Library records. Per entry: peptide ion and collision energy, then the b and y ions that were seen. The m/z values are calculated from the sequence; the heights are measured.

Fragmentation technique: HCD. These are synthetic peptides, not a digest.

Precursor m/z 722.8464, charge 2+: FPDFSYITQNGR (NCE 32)
175.119 100 y(1)+
232.140 10 y(2)+
245.128 14 b(2)+
360.155 51 b(3)+
426.222 13 y(7)++
474.242 24 y(4)+
507.224 10 b(4)+
575.290 75 y(5)+
594.256 5 b(5)+
649.312 41 y(11)++
688.374 52 y(6)+
757.319 9 b(6)+
851.437 47 y(7)+
938.469 98 y(8)+
1085.537 44 y(9)+
1200.564 55 y(10)+
1297.617 16 y(11)+

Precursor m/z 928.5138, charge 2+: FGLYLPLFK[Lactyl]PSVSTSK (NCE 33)
147.113 7 y(1)+
205.097 17 b(2)+
234.145 3 y(2)+
318.181 54 b(3)+
422.225 13 y(4)+
453.251 29 y(8)++
481.245 19 b(4)+
631.853 13 y(11)++
705.378 93 y(7)+
905.494 25 y(8)+
1052.562 21 y(9)+
1165.646 7 y(10)+
1262.699 100 y(11)+
1375.783 7 y(12)+

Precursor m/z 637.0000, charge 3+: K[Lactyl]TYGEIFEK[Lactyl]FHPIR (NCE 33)
175.119 37 y(1)+
261.661 2 y(4)++
288.203 6 y(2)+
302.171 20 b(2)+
385.256 100 y(3)+
435.253 6 y(6)++
465.234 7 b(3)+
522.315 51 y(4)+
573.309 15 y(8)++
629.851 14 y(9)++
651.298 6 b(5)+
669.383 39 y(5)+
722.883 28 y(11)++
764.383 5 b(6)+
804.414 25 y(12)++
854.938 9 y(13)++
869.499 32 y(6)+
998.542 45 y(7)+
1145.610 78 y(8)+
1258.694 18 y(9)+
1444.758 13 y(11)+

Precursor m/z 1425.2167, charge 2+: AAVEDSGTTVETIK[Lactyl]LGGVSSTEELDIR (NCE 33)
175.119 49 y(1)+
288.203 73 y(2)+
1049.511 47 y(9)+
1262.622 100 y(12)+
1375.706 45 y(13)+
1575.822 47 y(14)+
1918.997 35 y(17)+

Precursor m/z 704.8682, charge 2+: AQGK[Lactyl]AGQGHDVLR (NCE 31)
175.119 92 y(1)+
200.103 44 b(2)+
257.124 13 b(3)+
288.203 12 y(2)+
387.271 24 y(3)+
412.722 1 y(7)++
454.223 10 b(9)++
457.241 18 b(4)+
476.752 20 y(9)++
502.298 11 y(4)+
528.278 5 b(5)+
576.810 6 y(10)++
585.299 6 b(6)+
605.320 58 y(11)++
639.357 17 y(5)+
669.350 24 y(12)++
713.358 2 b(7)+
770.379 11 b(8)+
824.437 9 y(7)+
881.459 76 y(8)+
907.438 1 b(9)+
952.496 100 y(9)+
1022.465 3 b(10)+
1152.612 3 y(10)+
1209.633 43 y(11)+
1234.617 8 b(12)+

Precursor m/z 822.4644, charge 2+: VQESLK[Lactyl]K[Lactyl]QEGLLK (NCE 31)
147.113 47 y(1)+
228.134 100 b(2)+
260.197 20 y(2)+
357.177 27 b(3)+
373.281 3 y(3)+
379.208 1 b(6)++
430.302 23 y(4)+
444.209 9 b(4)+
444.263 1 y(7)++
544.322 9 y(8)++
557.293 5 b(5)+
559.345 27 y(5)+
600.864 4 y(9)++
607.817 1 b(9)++
644.380 2 y(10)++
687.404 33 y(6)+
692.870 1 b(11)++
708.901 2 y(11)++
757.409 3 b(6)+
772.930 5 y(12)++
887.520 35 y(7)+
1087.636 9 y(8)+
1200.720 1 y(9)+
1214.626 1 b(9)+
1287.752 1 y(10)+

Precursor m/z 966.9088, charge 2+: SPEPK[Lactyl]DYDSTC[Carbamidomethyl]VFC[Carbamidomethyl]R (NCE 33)
175.119 84 y(1)+
185.092 100 b(2)+
314.135 43 b(3)+
1044.424 60 y(8)+
1322.514 72 y(10)+

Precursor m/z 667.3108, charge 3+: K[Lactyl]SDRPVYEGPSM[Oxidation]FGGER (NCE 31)
175.119 100 y(1)+
181.095 8 y(3)++
304.162 4 y(2)+
328.672 15 b(5)++
361.183 5 y(3)+
378.206 11 b(6)++
400.174 5 y(7)++
418.204 36 y(4)+
448.700 13 y(8)++
459.738 7 b(7)++
477.211 21 y(9)++
552.770 14 b(9)++
565.273 50 y(5)+
712.308 15 y(6)+
755.405 32 b(6)+
799.340 17 y(7)+
856.888 2 y(15)++
896.393 8 y(8)+
900.404 16 y(16)++
913.407 2 b(16)++
918.468 19 b(7)+
953.415 19 y(9)+
1047.510 35 b(8)+
1082.457 12 y(10)+
1104.532 32 b(9)+
1245.521 4 y(11)+

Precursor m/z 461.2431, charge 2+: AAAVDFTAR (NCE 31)
143.081 76 b(2)+
175.119 57 y(1)+
214.119 53 b(3)+
246.156 4 y(2)+
313.187 6 b(4)+
354.687 1 y(6)++
390.206 2 y(7)++
425.725 2 y(8)++
428.214 2 b(5)+
494.272 39 y(4)+
609.299 100 y(5)+
708.367 49 y(6)+
779.405 61 y(7)+
850.442 2 y(8)+

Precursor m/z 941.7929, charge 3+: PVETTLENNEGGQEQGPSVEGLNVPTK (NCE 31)
147.113 21 y(1)+
197.128 17 b(2)+
248.160 10 y(2)+
326.171 26 b(3)+
345.213 100 y(3)+
427.219 13 b(4)+
444.282 16 y(4)+
522.290 1 y(10)++
528.266 16 b(5)+
558.325 16 y(5)+
570.817 5 y(11)++
599.327 2 y(12)++
641.350 9 b(6)+
663.357 1 y(13)++
671.409 8 y(6)+
728.430 22 y(7)+
770.393 8 b(7)+
857.473 29 y(8)+
884.436 5 b(8)+
956.541 8 y(9)+
998.479 2 b(9)+
1027.493 3 y(20)++
1043.573 5 y(10)+
1127.521 6 b(10)+
1140.626 8 y(11)+
1197.647 21 y(12)+
1241.564 1 b(12)+
1249.604 1 y(24)++
1325.706 4 y(13)+
1369.623 4 b(13)+
1454.749 2 y(14)+
1498.666 1 b(14)+

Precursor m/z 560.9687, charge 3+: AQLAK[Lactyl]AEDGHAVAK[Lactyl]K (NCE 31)
147.113 23 y(1)+
200.103 100 b(2)+
313.187 22 b(3)+
347.229 16 y(2)+
363.219 3 y(6)++
384.224 3 b(4)+
391.730 7 y(7)++
418.266 17 y(3)+
449.243 6 y(8)++
513.764 3 y(9)++
517.334 8 y(4)+
547.267 1 b(10)++
549.283 44 y(10)++
584.340 1 b(5)+
588.372 14 y(5)+
649.341 38 y(11)++
655.377 2 b(6)+
684.859 34 y(12)++
725.430 3 y(6)+
741.402 32 y(13)++
782.452 8 y(7)+
784.420 1 b(7)+
805.431 1 y(14)++
897.479 12 y(8)+
1026.521 9 y(9)+
1097.559 22 y(10)+
1297.675 2 y(11)+
1368.712 1 y(12)+

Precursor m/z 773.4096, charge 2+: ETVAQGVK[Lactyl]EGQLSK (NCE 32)
147.113 73 y(1)+
231.098 16 b(2)+
234.145 24 y(2)+
330.166 37 b(3)+
347.229 12 y(3)+
401.203 5 b(4)+
443.237 8 b(8)++
475.287 5 y(4)+
529.262 16 b(5)+
532.309 21 y(5)+
586.283 22 b(6)+
600.299 23 b(11)++
661.352 38 y(6)+
700.357 5 b(13)++
861.468 71 y(7)+
960.536 26 y(8)+
1017.557 100 y(9)+
1145.616 9 y(10)+
1216.653 32 y(11)+
1315.722 10 y(12)+

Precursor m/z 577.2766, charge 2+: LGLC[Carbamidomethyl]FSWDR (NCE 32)
171.113 36 b(2)+
175.119 72 y(1)+
282.132 2 y(4)++
284.197 18 b(3)+
290.146 8 y(2)+
355.666 1 y(5)++
435.682 18 y(6)++
444.228 5 b(4)+
476.225 12 y(3)+
492.224 12 y(7)++
563.257 71 y(4)+
591.296 1 b(5)+
710.326 79 y(5)+
870.356 100 y(6)+
983.440 11 y(7)+
1040.462 53 y(8)+

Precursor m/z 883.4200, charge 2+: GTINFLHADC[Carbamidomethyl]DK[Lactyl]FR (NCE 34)
159.076 14 b(2)+
175.119 82 y(1)+
272.160 10 b(3)+
322.187 20 y(2)+
386.203 29 b(4)+
522.303 100 y(3)+
533.272 48 b(5)+
637.330 15 y(4)+
646.356 13 b(6)+
783.415 23 b(7)+
854.452 13 b(8)+